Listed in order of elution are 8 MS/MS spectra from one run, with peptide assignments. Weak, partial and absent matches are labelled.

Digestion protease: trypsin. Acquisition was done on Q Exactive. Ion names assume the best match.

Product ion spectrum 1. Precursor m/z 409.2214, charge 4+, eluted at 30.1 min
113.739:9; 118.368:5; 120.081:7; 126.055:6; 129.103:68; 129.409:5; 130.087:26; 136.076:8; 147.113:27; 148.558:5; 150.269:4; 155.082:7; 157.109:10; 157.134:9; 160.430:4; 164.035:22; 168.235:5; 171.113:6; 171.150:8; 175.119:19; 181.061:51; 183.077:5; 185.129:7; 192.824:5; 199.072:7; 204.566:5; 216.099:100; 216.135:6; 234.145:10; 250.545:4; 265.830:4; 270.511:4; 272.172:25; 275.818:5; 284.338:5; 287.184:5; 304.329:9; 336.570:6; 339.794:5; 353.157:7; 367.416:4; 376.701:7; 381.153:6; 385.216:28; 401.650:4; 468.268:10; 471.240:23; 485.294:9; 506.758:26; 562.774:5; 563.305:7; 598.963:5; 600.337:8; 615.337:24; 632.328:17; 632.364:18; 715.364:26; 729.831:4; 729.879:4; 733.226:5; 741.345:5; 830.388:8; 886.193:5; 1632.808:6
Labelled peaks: no ion series assigned
Best hit: no confident match

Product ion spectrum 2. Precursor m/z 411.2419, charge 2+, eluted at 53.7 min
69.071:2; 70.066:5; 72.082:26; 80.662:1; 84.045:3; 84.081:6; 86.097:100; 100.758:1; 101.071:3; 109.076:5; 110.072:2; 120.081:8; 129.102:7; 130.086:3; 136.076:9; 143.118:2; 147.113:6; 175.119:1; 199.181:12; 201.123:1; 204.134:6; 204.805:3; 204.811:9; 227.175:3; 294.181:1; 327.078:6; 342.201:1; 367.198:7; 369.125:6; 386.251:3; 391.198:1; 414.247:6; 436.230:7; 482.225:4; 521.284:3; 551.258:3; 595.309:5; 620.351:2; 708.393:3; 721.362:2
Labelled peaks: 147.113: y1; 204.134: y2; 367.198: y3; 482.225: y4; 595.309: y5; 708.393: y6; 227.175: b2; 129.102: y1-H2O; 130.086: y1-NH3; 199.181: a2; 342.201: int(LLD); 84.081: imm K-NH3; 86.097: imm L/I; 136.076: imm Y
Best hit: ILLDYGK (98%)
Chemical formula: C39H64N8O11
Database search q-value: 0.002

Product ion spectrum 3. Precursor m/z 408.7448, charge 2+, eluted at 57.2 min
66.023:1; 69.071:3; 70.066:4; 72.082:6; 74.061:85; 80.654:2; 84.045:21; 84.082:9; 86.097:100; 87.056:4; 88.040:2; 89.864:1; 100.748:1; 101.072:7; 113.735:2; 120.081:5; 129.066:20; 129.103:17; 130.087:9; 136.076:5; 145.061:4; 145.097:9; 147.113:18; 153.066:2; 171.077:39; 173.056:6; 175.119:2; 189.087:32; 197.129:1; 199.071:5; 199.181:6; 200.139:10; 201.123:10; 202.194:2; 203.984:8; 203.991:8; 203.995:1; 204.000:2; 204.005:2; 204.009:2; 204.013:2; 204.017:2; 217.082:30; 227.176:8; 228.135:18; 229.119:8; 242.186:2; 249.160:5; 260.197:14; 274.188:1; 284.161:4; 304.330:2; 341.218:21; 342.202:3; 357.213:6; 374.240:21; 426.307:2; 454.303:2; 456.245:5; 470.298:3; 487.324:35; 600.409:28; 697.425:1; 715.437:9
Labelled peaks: 147.113: y1; 260.197: y2; 374.240: y3; 487.324: y4; 600.409: y5; 715.437: y6; 217.082: b2; 129.103: y1-H2O; 130.087: y1-NH3; 242.186: y2-H2O; 357.213: y3-NH3; 470.298: y4-NH3; 697.425: y6-H2O; 199.071: b2-H2O; 74.061: a1; 189.087: a2; 199.181: int(IL-CO); 200.139: int(LN-CO); 201.123: int(DI-CO); 227.176: int(IL); 228.135: int(LN); 229.119: int(DI); 341.218: int(ILN); 342.202: int(DIL); 454.303: int(ILNL); 456.245: int(DILN); 84.082: imm K-NH3; 86.097: imm L/I; 87.056: imm N; 88.040: imm D
Best hit: TDILNLK (98%)
Chemical formula: C36H65N9O12
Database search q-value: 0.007

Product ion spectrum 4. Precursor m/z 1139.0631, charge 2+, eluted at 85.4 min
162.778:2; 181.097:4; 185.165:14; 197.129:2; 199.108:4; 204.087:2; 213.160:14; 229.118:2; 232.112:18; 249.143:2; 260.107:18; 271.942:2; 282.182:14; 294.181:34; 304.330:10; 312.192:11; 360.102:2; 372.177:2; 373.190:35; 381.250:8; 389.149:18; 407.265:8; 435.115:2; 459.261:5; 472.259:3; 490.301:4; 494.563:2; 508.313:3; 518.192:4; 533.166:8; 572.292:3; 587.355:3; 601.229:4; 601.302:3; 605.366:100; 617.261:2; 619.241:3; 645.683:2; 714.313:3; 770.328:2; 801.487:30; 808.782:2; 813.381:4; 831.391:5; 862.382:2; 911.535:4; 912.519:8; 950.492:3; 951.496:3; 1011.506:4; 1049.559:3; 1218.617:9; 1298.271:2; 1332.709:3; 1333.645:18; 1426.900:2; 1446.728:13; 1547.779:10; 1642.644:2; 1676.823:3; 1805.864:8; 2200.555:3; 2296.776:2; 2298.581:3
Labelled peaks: no ion series assigned
Best hit: unknown

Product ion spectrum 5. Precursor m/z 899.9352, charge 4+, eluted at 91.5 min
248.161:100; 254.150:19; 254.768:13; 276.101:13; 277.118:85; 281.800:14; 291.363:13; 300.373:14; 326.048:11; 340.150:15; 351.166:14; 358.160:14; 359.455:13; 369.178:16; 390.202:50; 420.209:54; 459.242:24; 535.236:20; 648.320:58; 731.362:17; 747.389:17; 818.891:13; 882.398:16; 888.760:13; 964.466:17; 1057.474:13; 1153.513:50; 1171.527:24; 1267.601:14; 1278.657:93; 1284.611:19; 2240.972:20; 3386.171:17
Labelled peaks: 248.161: y2; 420.209: y4; 535.236: y5; 648.320: y6; 747.389: y7; 358.160: b3; 1171.527: b10; 1284.611: b11; 340.150: b3-H2O; 1153.513: b10-H2O
Best hit: EVEEKPSWADLVEEGEEDRLPPVSEVIDGDTK (90%)
Chemical formula: C155H242N38O60
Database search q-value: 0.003

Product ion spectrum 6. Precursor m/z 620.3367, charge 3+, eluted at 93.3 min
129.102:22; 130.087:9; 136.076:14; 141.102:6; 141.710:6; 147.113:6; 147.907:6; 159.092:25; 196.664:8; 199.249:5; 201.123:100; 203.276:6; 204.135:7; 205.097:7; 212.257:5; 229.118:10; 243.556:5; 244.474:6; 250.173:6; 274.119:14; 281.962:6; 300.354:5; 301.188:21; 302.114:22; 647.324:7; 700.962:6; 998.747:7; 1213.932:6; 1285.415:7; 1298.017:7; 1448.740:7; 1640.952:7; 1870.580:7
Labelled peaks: no ion series assigned
Best hit: no reliable match

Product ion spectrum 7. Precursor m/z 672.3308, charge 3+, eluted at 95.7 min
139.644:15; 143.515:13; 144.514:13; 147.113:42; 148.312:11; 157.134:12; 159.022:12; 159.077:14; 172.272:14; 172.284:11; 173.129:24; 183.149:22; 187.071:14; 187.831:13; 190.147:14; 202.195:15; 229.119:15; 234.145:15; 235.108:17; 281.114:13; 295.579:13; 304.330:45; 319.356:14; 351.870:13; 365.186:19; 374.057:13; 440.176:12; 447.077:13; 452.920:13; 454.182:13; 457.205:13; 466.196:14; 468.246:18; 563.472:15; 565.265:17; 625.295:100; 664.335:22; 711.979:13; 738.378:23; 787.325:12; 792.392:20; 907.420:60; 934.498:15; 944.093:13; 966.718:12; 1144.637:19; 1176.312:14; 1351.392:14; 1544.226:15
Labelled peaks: 147.113: y1; 234.145: y2; 365.186: y3; 565.265: y5; 664.335: y6; 792.392: y8; 907.420: y9; 457.205: b4; 625.295: b6; 738.378: b7; 440.176: b4-NH3; 468.246: int(PALAD)
Best hit: QNVDPALADALDGAVAEMSK (99%)
Chemical formula: C84H139N23O32S
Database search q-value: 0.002

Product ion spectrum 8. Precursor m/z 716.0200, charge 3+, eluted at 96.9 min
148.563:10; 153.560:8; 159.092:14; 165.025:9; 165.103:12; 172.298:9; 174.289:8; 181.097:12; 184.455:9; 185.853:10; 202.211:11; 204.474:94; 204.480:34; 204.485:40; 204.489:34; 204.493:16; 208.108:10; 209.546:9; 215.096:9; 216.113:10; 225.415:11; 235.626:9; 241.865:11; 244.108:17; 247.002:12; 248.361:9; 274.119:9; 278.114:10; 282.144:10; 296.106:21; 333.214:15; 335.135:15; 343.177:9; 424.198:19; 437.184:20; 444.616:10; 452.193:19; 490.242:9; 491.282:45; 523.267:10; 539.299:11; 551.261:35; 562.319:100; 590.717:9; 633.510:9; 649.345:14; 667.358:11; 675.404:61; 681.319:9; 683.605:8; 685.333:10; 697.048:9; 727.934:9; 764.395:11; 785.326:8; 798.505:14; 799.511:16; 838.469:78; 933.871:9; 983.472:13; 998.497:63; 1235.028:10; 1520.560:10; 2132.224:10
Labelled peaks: no ion series assigned
Best hit: unknown